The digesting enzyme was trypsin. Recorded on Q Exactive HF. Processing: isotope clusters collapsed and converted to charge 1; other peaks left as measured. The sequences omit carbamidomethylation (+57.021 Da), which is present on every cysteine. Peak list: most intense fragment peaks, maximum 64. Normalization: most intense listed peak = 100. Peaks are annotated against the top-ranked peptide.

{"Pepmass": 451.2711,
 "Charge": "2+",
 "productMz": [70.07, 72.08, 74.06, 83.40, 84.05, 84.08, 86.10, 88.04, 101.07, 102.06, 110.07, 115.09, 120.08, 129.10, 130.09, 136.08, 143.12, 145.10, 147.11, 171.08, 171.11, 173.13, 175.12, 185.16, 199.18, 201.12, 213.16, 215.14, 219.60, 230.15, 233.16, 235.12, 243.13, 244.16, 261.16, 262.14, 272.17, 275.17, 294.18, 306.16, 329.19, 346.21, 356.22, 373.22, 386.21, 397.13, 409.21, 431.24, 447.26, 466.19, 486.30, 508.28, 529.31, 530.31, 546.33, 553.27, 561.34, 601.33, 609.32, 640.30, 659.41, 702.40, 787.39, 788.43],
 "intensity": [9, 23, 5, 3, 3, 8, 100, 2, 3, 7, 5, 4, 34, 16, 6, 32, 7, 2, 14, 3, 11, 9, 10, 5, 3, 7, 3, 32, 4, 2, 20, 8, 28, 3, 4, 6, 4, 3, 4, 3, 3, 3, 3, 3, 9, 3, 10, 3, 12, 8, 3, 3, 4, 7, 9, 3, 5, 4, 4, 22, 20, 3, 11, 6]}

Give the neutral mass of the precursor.
Computed: 900.528 Da. Method: (m/z − 1.00728) × 2.

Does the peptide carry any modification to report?
No.

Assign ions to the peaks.
y1 147.11; y2 275.17; y3 346.21; y4 447.26; y5 546.33; y6 659.41; b2 243.13; b3 356.22; y1-H2O 129.10; y1-NH3 130.09; y7-NH3^2+ 386.21; a2 215.14; internal VT-CO 173.13; internal LV-CO 185.16; internal VT 201.12; internal LV 213.16; imm V 72.08; imm T 74.06; imm E-H2O 84.05; imm K-NH3 84.08; imm L/I 86.10; imm Q 101.07; imm E 102.06

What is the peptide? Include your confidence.
* LELVTAQK (very high)

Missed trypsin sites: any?
None present.

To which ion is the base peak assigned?
It is imm L/I at m/z 86.10: the immonium ion of leucine or isoleucine.

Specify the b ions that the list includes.
b2 and b3.